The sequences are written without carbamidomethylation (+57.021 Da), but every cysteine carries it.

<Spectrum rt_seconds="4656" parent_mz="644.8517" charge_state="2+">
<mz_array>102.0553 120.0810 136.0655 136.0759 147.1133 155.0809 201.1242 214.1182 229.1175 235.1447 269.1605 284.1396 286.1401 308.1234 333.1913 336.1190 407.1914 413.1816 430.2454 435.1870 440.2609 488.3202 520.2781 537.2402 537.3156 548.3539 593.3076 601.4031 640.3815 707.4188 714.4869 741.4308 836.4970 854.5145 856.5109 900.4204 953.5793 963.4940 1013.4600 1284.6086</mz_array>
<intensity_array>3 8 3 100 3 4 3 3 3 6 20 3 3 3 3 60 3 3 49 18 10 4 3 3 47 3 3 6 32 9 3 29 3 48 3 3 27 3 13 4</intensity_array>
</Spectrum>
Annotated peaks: {"147.1133": "y1", "333.1913": "y2", "430.2454": "y3", "640.3815": "y5", "741.4308": "y6", "854.5145": "y7", "953.5793": "y8", "336.1190": "b3", "435.1870": "b4", "836.4970": "y7-18", "308.1234": "a3", "407.1914": "a4", "284.1396": "int PW", "136.0759": "immonium Y"}
Rank 1: DGYVLTPLPWK
Certainty: very strong
Other candidates: none
Elemental formula: C63H93N13O16; Theoretical neutral mass: 1287.6863 Da; Mass error: +2.0 ppm; Share of listed intensity explained: 69%; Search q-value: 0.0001; Protein: Family with sequence similarity 171, member B (Fam171b, D3ZTG3); Organism: Rattus norvegicus; Stretches of unproven order: D1-Y3, P7-L8

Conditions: In terms of species, the sample is from Rattus norvegicus. Sample details: strain: Sprague-Dawley; material: primary hippocampal neurons; extract: streptavidin pull-down of biotinylated proteins. Cleavage enzyme: trypsin. Frag. method: HCD.